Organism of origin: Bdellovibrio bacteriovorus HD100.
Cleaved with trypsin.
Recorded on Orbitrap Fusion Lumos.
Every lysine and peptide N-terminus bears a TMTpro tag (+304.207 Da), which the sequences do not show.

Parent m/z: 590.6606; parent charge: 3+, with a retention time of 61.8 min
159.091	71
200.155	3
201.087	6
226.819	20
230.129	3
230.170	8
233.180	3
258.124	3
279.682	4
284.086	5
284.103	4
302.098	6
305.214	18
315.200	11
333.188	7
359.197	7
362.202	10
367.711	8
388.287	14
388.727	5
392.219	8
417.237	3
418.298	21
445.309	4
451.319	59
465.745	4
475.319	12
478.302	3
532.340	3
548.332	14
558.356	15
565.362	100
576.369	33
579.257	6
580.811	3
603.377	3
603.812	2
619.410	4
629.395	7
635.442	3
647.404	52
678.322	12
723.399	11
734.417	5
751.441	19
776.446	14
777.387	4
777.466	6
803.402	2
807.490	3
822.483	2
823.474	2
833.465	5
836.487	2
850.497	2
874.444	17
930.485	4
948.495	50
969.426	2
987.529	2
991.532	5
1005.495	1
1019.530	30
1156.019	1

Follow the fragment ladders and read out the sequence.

The precursor ion (m/z 590.6606, charge 3+) has a neutral mass of 1768.960 Da.

y-ion series, C-terminus onward, starting at 19.018 (water plus a proton):
y1 451.319: +432.301 = K(+304.21)
y2 565.362: +114.043 = N
y3 751.441: +186.079 = W
y4 822.483: +71.042 = A
The whole peptide (MH+) lies 947.48 above the last y ion, matching unidentified residues

The b ladder begins at 1.007 (a proton) and is read from the N-terminus:
b1 418.298: +417.291 = L/I with the terminal +304.21
b2 475.319: +57.021 = G
b3 576.369: +101.050 = T
b4 647.404: +71.035 = A
b5 776.446: +129.042 = E
b6 833.465: +57.019 = G
b7 948.495: +115.030 = D
b8 1019.530: +71.035 = A
Step from the last b ion to MH+ less water: 732.43 = unidentified residues

Calculated mass 1768.960 Da; matched peptide LGTAEGDAWNK. These steps cannot tell L from I.

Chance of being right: 0.99
Marked peaks:
  565.362 y2
  159.091 immonium W
  451.319 y1
  647.404 b4
  948.495 b7
  576.369 b3
  1019.530 b8
  418.298 b1
  751.441 y3
  305.214 whole tag
  558.356 b3-H2O
  548.332 y2-NH3
  776.446 b5
  475.319 b2
  367.711 y3-NH3++
  629.395 b4-H2O
  302.098 internal-EGD
  201.087 internal-AE
  734.417 y3-NH3
  284.086 internal-EGD-H2O
  833.465 b6
  991.532 a8
  930.485 b7-H2O
  619.410 a4
  230.129 internal-AW-CO
  258.124 internal-AW
  822.483 y4